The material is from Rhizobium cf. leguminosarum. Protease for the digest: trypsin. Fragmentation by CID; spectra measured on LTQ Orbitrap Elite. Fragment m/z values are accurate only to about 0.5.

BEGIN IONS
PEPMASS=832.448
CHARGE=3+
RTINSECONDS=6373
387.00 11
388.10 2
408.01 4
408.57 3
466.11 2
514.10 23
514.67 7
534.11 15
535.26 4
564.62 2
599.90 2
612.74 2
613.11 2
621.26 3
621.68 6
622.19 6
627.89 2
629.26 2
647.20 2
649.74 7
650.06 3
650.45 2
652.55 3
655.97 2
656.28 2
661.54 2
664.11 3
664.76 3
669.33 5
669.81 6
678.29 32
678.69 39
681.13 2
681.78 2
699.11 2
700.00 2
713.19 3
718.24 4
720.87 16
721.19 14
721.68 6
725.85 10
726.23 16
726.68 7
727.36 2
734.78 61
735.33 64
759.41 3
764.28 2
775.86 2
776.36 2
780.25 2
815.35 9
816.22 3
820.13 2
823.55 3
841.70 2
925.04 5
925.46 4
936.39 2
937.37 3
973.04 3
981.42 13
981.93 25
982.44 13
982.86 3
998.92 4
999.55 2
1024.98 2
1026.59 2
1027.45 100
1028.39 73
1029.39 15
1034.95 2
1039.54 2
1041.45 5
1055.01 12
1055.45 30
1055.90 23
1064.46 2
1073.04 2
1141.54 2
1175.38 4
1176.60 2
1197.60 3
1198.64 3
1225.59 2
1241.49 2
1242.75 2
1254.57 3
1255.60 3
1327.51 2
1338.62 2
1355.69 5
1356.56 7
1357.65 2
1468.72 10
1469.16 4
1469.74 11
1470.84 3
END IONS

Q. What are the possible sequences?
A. LLDRPDIISFAGGIPDPALFPDR (almost certain)

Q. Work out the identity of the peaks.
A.
| m/z | ion |
|---|---|
| 387.00 | y3+ |
| 388.10 | y3+ M+1 |
| 514.10 | y9++ |
| 534.11 | y4+ |
| 535.26 | y4+ M+1 |
| 621.26 | b11++ |
| 627.89 | y12++ |
| 647.20 | y5+ |
| 649.74 | b12++ |
| 678.69 | b13++ |
| 718.24 | y6+ |
| 725.85 | b14-H2O++ |
| 735.33 | b14++ |
| 815.35 | y7+ |
| 816.22 | y7+ M+1 |
| 925.04 | b18++ |
| 936.39 | b8+ |
| 981.93 | b19++ |
| 999.55 | y19++ |
| 1027.45 | y9+ |
| 1028.39 | y9+ M+1 |
| 1055.45 | b20++ |
| 1197.60 | y11+ |
| 1254.57 | y12+ |
| 1338.62 | b13-NH3+ |
| 1355.69 | b13+ |
| 1468.72 | b14+ |